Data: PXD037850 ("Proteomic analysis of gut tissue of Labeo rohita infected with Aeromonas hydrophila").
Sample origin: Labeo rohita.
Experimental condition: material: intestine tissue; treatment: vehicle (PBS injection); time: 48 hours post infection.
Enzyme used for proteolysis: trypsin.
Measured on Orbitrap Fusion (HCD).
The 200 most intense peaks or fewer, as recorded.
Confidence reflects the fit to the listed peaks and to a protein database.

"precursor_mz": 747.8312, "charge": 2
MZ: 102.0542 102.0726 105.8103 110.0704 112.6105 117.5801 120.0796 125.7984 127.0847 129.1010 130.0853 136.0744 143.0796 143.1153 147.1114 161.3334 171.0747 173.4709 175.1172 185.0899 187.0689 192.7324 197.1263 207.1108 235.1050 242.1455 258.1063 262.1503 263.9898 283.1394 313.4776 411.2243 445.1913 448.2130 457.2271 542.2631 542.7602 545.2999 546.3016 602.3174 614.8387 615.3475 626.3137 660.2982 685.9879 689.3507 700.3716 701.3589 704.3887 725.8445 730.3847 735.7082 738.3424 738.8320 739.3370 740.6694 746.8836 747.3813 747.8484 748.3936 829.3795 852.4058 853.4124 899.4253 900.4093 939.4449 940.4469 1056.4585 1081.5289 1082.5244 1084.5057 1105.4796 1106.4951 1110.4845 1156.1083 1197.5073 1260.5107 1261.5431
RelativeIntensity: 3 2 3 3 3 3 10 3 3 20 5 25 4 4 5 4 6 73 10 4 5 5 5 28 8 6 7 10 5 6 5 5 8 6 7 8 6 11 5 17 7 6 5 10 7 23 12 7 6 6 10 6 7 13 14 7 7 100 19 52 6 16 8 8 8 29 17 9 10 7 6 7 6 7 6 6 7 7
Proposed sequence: SFSSM[+15.9949]SYSGPSVSR - 99%
Modified residues: oxidation on M5 | Matched intensity: 26% | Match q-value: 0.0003 | Measured neutral mass: 1493.648 Da | Order taken from the database: S1-F2, S3-M5, P10-V12
Annotation: imm(F) at 120.0796, imm(Y) at 136.0744, y1 at 175.1172, a2 at 207.1108, b2 at 235.1050, y2 at 262.1503, y5 at 545.2999, y5 isotope at 546.3016, y6 at 602.3174, y7 at 689.3507, y8 at 852.4058, y8 isotope at 853.4124, y9 at 939.4449, y9 isotope at 940.4469